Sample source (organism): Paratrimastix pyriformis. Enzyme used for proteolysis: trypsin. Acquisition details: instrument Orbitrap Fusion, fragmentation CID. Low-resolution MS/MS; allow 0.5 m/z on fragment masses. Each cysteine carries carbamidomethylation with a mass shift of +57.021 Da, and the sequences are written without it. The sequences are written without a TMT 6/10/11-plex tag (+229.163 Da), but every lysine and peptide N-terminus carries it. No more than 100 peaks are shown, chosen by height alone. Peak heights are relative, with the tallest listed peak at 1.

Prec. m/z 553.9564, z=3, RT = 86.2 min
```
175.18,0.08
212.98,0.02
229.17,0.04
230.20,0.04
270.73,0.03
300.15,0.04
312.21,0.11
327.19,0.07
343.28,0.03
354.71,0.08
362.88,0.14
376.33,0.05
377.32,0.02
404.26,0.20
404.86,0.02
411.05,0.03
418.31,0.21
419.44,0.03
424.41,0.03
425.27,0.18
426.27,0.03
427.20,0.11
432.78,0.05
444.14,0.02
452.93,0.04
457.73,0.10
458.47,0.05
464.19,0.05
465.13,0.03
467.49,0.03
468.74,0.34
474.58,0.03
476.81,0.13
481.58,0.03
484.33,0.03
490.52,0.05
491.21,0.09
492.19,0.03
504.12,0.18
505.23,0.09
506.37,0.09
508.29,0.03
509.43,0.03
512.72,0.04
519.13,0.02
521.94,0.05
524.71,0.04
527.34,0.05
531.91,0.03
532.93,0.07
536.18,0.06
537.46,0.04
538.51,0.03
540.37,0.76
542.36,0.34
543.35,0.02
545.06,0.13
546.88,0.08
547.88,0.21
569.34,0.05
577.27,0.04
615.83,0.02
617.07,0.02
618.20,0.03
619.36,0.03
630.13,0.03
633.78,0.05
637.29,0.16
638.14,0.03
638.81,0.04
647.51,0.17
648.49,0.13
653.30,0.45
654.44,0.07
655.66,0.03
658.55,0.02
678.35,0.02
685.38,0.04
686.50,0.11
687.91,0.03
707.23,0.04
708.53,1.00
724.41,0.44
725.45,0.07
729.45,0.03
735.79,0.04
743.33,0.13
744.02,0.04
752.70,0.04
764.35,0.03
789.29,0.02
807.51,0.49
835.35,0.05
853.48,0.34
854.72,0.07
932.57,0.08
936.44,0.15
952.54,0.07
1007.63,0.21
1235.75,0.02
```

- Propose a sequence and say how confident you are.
  DYEAVEAIDLHR (prob. 0.99)

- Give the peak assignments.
  y(1): 175.18
y(2): 312.21
y(6)^2: 362.88
b(5)^2: 404.26
y(7)-H2O^2: 418.31
y(3): 425.27
y(3) isotope: 426.27
y(7)^2: 427.20
b(6)^2: 468.74
y(8)^2: 476.81
b(2)-NH3: 491.21
b(2)-NH3 isotope: 492.19
b(7)^2 or y(9)-NH3^2: 504.12
b(2): 508.29
y(4): 540.37
precursor-H2O^3: 547.88
b(3): 637.29
b(3) isotope: 638.14
y(5): 653.30
y(5) isotope: 654.44
y(11)^2: 658.55
b(4): 708.53
y(6): 724.41
y(6) isotope: 725.45
b(11)^2: 743.33
b(5): 807.51
y(7): 853.48
b(6): 936.44
y(8): 952.54
b(7): 1007.63
b(9): 1235.75

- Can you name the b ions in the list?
  b2, b3, b4, b5, b6, b7, b9 and b11.

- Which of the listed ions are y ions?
  y1, y2, y3, y4, y5, y6, y7, y8 and y11.